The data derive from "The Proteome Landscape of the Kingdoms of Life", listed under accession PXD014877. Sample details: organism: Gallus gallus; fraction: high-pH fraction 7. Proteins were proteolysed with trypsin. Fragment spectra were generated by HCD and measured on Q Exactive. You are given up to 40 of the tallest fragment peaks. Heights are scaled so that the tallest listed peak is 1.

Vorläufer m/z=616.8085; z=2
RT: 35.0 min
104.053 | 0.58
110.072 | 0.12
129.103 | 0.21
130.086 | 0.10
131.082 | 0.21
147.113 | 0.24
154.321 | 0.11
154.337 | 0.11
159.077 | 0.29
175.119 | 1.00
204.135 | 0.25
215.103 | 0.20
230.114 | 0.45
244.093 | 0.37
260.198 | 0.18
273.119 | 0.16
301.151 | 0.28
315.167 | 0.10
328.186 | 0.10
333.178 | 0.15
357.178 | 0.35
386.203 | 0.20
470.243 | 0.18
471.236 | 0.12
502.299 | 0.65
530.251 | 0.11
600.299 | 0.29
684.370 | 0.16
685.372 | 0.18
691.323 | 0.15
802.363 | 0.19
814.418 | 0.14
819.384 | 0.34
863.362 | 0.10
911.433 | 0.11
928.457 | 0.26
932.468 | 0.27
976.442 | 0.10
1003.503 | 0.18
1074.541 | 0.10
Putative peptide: SAAAIQEQTEGK
Conf.: secure, 99%
Modifications: none; Calculated monoisotopic mass: 1231.6044 Da; Error: -1.6 ppm; Share of listed intensity explained: 37%; Backbone bonds with an ion: 8 of 11; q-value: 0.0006; Protein: Guanine nucleotide-binding protein-like 3 (GNL3, F1NLK0); Protein's organism: Gallus gallus
Fragment ions:
104.053 | 0.58 unknown
110.072 | 0.12 unknown
129.103 | 0.21 y1-18
130.086 | 0.10 y1-17
131.082 | 0.21 a2
147.113 | 0.24 y1
154.321 | 0.11 unknown
154.337 | 0.11 unknown
159.077 | 0.29 b2
175.119 | 1.00 unknown
204.135 | 0.25 y2
215.103 | 0.20 unknown
230.114 | 0.45 b3
244.093 | 0.37 unknown
260.198 | 0.18 unknown
273.119 | 0.16 unknown
301.151 | 0.28 b4
315.167 | 0.10 y3-18
328.186 | 0.10 unknown
333.178 | 0.15 y3
357.178 | 0.35 unknown
386.203 | 0.20 unknown
470.243 | 0.18 unknown
471.236 | 0.12 unknown
502.299 | 0.65 unknown
530.251 | 0.11 unknown
600.299 | 0.29 unknown
684.370 | 0.16 unknown
685.372 | 0.18 unknown
691.323 | 0.15 y6
802.363 | 0.19 y7-17
814.418 | 0.14 unknown
819.384 | 0.34 y7
863.362 | 0.10 unknown
911.433 | 0.11 unknown
928.457 | 0.26 unknown
932.468 | 0.27 y8
976.442 | 0.10 unknown
1003.503 | 0.18 y9
1074.541 | 0.10 y10